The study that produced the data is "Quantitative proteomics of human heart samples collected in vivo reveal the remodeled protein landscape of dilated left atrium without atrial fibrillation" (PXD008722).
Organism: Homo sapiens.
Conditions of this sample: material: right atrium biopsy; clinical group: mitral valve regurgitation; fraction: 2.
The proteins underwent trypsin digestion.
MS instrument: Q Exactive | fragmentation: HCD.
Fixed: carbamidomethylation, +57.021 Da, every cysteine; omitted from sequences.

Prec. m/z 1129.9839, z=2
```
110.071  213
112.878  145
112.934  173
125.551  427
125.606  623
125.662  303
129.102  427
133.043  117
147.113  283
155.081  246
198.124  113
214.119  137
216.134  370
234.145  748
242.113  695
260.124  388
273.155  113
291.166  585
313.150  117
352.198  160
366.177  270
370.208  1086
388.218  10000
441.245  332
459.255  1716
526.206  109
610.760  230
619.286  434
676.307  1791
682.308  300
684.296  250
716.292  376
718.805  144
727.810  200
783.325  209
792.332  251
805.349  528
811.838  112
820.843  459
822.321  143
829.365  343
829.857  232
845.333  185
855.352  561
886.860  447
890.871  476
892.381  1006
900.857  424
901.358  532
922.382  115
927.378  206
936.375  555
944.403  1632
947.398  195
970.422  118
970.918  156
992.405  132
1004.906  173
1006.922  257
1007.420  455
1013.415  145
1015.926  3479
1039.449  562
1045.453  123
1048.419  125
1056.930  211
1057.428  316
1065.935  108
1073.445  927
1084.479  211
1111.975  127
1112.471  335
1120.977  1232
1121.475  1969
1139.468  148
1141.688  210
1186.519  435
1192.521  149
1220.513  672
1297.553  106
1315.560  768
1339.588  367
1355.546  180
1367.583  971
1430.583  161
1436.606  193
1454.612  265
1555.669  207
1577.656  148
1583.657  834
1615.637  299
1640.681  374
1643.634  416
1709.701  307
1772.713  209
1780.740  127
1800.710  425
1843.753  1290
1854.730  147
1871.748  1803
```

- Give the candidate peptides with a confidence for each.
  IN(deam)HCRFDEFFSEGCAPGSK - secure, 98%

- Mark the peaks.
  110.071 immonium H; 129.102 y1-H2O; 133.043 immonium C(cam); 147.113 y1; 155.081 int PG; 216.134 y2-H2O; 234.145 y2; 242.113 int PGS; 273.155 y3-H2O; 291.166 y3; 313.150 int APGS; 366.177 b3; 370.208 y4-H2O; 388.218 y4; 441.245 y5-H2O; 459.255 y5; 526.206 b4; 610.760 b9++; 619.286 y6; 676.307 y7; 682.308 b5; 684.296 b10++; 718.805 b11-H2O++; 727.810 b11++; 783.325 b12-H2O++; 792.332 b12++; 805.349 y8; 811.838 b13-H2O++; 820.843 b13++; 892.381 y9; 900.857 b14++; 901.358 b14++ isotope; 927.378 b7-NH3; 936.375 b15++; 944.403 b7; 947.398 y16++; 1004.906 b17-NH3++; 1006.922 y17-H2O++; 1007.420 y17-NH3++; 1013.415 b17++; 1015.926 y17++; 1039.449 y10; 1045.453 a8; 1048.419 b18-NH3++; 1056.930 b18++; 1057.428 b18++ isotope; 1073.445 b8; 1120.977 precursor-H2O++; 1121.475 precursor-NH3++; 1186.519 y11; 1192.521 a9; 1220.513 b9; 1297.553 y12-H2O; 1315.560 y12; 1339.588 a10; 1367.583 b10; 1430.583 y13; 1436.606 b11-H2O; 1454.612 b11; 1555.669 a12; 1577.656 y14; 1583.657 b12; 1640.681 b13; 1772.713 a14; 1800.710 b14; 1843.753 a15; 1854.730 b15-NH3; 1871.748 b15